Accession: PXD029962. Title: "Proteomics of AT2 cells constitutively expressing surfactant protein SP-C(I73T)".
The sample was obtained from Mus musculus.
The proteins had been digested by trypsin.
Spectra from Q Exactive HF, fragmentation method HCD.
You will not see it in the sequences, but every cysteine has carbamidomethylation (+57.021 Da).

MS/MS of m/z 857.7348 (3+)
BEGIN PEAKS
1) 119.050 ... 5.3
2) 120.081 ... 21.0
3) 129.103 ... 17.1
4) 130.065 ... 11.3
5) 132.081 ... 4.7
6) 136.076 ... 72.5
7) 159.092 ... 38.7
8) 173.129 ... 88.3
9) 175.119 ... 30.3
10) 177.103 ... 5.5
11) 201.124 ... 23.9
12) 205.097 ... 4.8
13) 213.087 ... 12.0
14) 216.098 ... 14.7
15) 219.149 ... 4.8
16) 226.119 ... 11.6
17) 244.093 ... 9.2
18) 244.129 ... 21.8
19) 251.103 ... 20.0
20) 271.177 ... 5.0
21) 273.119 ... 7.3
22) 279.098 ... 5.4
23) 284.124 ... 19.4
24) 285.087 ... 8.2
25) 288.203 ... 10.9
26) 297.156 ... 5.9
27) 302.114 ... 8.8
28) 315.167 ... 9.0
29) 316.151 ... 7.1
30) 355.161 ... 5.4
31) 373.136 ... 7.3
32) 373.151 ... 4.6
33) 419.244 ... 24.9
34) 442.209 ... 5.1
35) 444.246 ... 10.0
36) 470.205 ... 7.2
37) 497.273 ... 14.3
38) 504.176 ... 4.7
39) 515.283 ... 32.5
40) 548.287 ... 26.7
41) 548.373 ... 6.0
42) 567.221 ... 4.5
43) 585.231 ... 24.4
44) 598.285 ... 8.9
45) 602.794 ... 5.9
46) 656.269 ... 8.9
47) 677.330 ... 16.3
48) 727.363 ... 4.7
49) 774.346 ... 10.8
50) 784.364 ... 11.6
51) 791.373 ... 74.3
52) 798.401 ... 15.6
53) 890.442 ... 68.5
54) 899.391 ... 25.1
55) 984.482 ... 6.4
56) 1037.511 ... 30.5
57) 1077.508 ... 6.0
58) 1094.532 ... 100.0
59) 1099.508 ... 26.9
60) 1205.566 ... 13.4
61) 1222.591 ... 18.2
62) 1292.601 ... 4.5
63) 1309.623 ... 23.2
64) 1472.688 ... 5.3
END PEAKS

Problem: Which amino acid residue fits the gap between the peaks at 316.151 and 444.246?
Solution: It works out to 128.095, which fits lysine (K) (residue mass 128.095).

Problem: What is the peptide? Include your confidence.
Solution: TVDKAPDAWDYSQGFVNEEMIR (confidence 99%)

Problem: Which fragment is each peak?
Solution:
y9+	1094.532
a2+	173.129
y6+	791.373
imm Y	136.076
y7+	890.442
imm W	159.092
b5+	515.283
y8+	1037.511
y1+	175.119
b10+	1099.508
y4+	548.287
y3+	419.244
internal-PDAWD	585.231
b2+	201.124
y11+	1309.623
internal-DK	244.129
imm F	120.081
internal-YS	251.103
internal-APD	284.124
y10+	1222.591
y5+	677.330
b8+	798.401
internal-SQ	216.098
b5-H2O+	497.273
y10-NH3+	1205.566
internal-PD	213.087
y2+	288.203
y6-NH3+	774.346
b4+	444.246
internal-NE	244.093
internal-DKA	315.167
internal-WD	302.114
internal-SQG	273.119
internal-NEE	373.136
internal-PDAW	470.205
b3+	316.151
b9+	984.482
y9-NH3+	1077.508
y10-H2O++	602.794
internal-GF-CO	177.103
internal-DY	279.098
internal-APDA	355.161
y12+	1472.688
y2-NH3+	271.177
internal-GF	205.097
b7+	727.363
internal-NEEM	504.176
internal-DAW	373.151
y11-NH3+	1292.601